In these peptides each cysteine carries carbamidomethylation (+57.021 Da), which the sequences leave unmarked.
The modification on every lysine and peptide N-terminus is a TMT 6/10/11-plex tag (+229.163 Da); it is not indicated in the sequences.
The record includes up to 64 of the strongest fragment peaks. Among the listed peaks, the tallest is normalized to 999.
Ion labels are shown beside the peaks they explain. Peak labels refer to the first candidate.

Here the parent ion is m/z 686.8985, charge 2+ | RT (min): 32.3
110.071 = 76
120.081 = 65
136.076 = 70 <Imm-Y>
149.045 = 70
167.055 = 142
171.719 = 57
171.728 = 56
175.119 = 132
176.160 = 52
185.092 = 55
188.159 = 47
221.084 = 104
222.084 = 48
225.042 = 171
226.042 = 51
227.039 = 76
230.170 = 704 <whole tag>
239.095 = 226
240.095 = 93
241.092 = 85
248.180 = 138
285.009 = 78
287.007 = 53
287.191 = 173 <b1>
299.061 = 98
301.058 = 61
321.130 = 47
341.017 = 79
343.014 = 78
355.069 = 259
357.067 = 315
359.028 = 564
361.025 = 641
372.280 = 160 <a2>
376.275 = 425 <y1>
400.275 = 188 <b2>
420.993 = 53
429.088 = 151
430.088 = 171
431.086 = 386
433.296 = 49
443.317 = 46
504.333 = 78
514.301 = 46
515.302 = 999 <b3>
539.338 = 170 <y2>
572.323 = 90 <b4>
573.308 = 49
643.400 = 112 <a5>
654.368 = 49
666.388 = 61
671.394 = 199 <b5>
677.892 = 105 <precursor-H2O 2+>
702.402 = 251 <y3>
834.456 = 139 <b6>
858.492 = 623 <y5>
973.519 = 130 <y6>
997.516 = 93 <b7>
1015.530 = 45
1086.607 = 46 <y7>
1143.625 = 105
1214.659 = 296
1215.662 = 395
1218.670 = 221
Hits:
  GIDGVYYK: confident, 99%
Mods: only the fixed ones; Theoretical neutral mass: 1371.7804 Da; Mass error: +1.5 ppm; Share of listed intensity explained: 43%; Bond coverage: 7 of 7; Protein match: Class I SAM-dependent methyltransferase (E8L03_13100, A0ABX6NHS8); Residues: 35-42; Species: Oceanidesulfovibrio marinus; Observed mass: 1371.782 Da; Order not fixed by the main ion series: none

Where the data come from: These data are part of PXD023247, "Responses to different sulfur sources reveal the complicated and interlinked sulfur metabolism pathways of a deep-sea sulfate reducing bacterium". Taxonomy: Oceanidesulfovibrio marinus. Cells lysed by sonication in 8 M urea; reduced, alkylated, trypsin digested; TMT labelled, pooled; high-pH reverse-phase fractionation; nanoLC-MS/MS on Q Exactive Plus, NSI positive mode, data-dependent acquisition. Sample details: run type: fraction series; strain: CS1; material: cells. The protease used was trypsin. Instrument: Q Exactive Plus; fragmentation: HCD.